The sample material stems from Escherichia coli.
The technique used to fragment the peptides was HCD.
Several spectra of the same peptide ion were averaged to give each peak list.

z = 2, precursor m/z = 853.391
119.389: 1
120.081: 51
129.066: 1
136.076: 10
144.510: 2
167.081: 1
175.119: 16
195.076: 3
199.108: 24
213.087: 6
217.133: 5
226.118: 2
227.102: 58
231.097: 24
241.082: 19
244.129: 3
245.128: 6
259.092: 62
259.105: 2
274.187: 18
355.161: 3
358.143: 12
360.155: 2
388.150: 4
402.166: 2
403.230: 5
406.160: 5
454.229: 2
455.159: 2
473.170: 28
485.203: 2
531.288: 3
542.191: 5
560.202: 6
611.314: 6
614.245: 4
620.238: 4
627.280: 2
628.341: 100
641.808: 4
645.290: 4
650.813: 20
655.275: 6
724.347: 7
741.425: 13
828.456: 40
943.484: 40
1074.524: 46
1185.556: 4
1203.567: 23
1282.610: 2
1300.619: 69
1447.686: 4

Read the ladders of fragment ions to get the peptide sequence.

Since the precursor at m/z 853.391 has charge 2+, its neutral mass is 1704.767 Da.

y fragments, read from the C-terminus, starting with one water and one proton (19.018):
y1 175.119: +156.101 = R
y2 274.187: +99.068 = V
y3 403.230: +129.043 = E
y4 531.288: +128.058 = Q
y5 628.341: +97.053 = P
y6 741.425: +113.084 = L/I
y7 828.456: +87.031 = S
y8 943.484: +115.028 = D
y9 1074.524: +131.040 = M
y10 1203.567: +129.043 = E
y11 1300.619: +97.052 = P
y12 1447.686: +147.067 = F
Delta mass, final y ion to intact peptide (MH+): 258.09 = perhaps E + E

Reading from the N-terminal end, the b series starts at a proton (1.007):
b2 259.092: +258.085 = perhaps E + E
b3 406.160: +147.068 = F

That gives <gap 258.085>FPEMDSLPQEVR; these steps do not settle the rest. L = Leu or Ile.

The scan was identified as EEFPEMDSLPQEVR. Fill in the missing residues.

Gap 258.085 -> EE (258.085)
Total: 1704.767 Da calculated, 1704.767 Da from the precursor.

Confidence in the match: 0.99
Peak labels: [(175.119, "y1"), (274.187, "y2"), (403.230, "y3"), (531.288, "y4"), (628.341, "y5"), (741.425, "y6"), (828.456, "y7"), (943.484, "y8"), (1074.524, "y9"), (1203.567, "y10"), (1300.619, "y11"), (650.813, "y11²⁺"), (1447.686, "y12"), (724.347, "y12²⁺"), (259.092, "b2"), (406.160, "b3"), (611.314, "y5-NH3"), (1185.556, "y10-H2O"), (1282.610, "y11-H2O"), (641.808, "y11-H2O²⁺"), (241.082, "b2-H2O"), (388.150, "b3-H2O"), (485.203, "b4-H2O"), (614.245, "b5-H2O"), (231.097, "a2"), (199.108, "PE-CO internal"), (217.133, "FP-CO internal"), (226.118, "PQ internal"), (227.102, "PE internal"), (245.128, "FP internal"), (355.161, "PQE internal"), (358.143, "PEM internal"), (454.229, "PQEV internal"), (473.170, "PEMD internal"), (560.202, "PEMDS internal"), (120.081, "imm F")]